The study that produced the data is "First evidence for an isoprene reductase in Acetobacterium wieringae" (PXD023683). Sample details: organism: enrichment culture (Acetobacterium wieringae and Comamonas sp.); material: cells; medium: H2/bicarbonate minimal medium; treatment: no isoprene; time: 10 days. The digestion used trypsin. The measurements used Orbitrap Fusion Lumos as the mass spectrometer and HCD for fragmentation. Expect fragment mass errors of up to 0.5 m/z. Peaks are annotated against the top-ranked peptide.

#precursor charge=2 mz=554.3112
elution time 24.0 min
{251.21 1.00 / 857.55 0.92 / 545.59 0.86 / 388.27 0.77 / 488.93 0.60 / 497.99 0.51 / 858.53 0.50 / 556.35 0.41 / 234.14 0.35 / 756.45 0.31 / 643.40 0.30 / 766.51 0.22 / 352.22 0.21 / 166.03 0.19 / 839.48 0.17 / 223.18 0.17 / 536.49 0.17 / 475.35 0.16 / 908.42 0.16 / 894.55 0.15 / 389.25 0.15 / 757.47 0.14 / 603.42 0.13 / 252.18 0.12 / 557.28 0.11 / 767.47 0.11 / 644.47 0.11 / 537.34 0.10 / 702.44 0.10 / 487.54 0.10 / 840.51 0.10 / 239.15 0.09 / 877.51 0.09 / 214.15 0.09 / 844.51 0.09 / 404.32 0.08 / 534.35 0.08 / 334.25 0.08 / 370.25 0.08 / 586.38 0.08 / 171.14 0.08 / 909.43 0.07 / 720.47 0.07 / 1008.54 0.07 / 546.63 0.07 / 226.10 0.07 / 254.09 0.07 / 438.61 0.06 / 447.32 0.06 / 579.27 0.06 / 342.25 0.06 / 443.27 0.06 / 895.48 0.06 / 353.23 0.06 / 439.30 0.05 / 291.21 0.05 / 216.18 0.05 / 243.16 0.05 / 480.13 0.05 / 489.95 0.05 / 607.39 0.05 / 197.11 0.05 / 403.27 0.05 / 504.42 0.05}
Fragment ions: y2 +SK = 234.14; y3 +G = 291.21; y4 +P = 388.27; y6 +PA = 556.35; y7 +S = 643.40; y8 +L = 756.45; y9 +T = 857.55; y10++ +H = 497.99; b2 +LH = 251.21; b3 +T = 352.22; b7 = 720.47; y2-H2O = 216.18; y4-H2O = 370.25; y9-H2O = 839.48; y10-H2O++ = 488.93; b3-H2O = 334.25; b4-H2O = 447.32; b5-H2O = 534.35; b7-H2O = 702.44; a2 = 223.18; p-H2O++ = 545.59; b3 isotope = 353.23; y4 isotope = 389.25; y6 isotope = 557.28; y7 isotope = 644.47; y8 isotope = 757.47; y9 isotope = 858.53
Assignment: LHTLSPAPGSK
Certainty: very strong, 99%
PTMs: none; Formula: C49H82N14O15; Theoretical neutral mass: 1106.6084 Da; Error: -0.5 ppm; Matched intensity: 71%; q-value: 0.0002; Residues whose order the peaks leave open: P6-A7, S10-K11